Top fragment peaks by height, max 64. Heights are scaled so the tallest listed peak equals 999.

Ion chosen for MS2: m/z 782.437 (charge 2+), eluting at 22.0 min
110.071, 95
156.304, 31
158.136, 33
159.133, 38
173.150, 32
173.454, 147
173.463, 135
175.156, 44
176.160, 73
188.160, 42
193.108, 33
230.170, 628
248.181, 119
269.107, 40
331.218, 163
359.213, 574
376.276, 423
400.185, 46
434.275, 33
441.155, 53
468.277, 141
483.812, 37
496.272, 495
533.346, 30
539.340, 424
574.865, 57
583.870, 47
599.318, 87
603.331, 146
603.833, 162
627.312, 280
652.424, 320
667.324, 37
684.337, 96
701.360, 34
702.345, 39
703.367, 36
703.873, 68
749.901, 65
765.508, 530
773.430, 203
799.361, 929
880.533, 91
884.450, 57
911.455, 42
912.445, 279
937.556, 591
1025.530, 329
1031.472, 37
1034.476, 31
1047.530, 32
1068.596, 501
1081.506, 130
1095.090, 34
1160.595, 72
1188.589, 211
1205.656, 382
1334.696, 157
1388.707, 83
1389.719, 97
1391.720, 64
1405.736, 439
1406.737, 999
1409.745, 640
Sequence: [TMT6plex]-EHMGDILYK[TMT6plex]
Reliability: 0.99
Alternatives: none in contention
Modified residues: a TMT 6/10/11-plex tag on the N-terminus and a TMT 6/10/11-plex tag on K9
Elemental formula: C65[13C]8H116N14[15N]2O19S
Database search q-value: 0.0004
Protein: V-type proton ATPase catalytic subunit A (ATP6V1A, P38606)
Protein positions: 572-580
Species: Homo sapiens
Observed mass: 1562.859 Da
Residues the ladder does not order: none
Assigned peaks: {"imm H": 110.071, "tag ion": 230.170, "internal HM": 269.107, "a1": 331.218, "b1": 359.213, "y1": 376.276, "b5++": 400.185, "internal HMGD": 441.155, "a2": 468.277, "b2": 496.272, "y2": 539.340, "a3": 599.318, "y8++": 603.331, "y8++ iso1": 603.833, "b3": 627.312, "y3": 652.424, "b4": 684.337, "y4": 765.508, "parent-H2O++": 773.430, "b5": 799.361, "y5": 880.533, "a6": 884.450, "b6": 912.445, "y6": 937.556, "b7": 1025.530, "y7": 1068.596, "a8": 1160.595, "b8": 1188.589, "y8": 1205.656}

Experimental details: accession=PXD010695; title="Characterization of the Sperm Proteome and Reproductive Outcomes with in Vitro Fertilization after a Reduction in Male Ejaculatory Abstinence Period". Material from Homo sapiens was analysed. Sample details: material: sperm from semen; clinical group: normal. Enzyme: trypsin. Instrument = Orbitrap Fusion; fragmentation = HCD.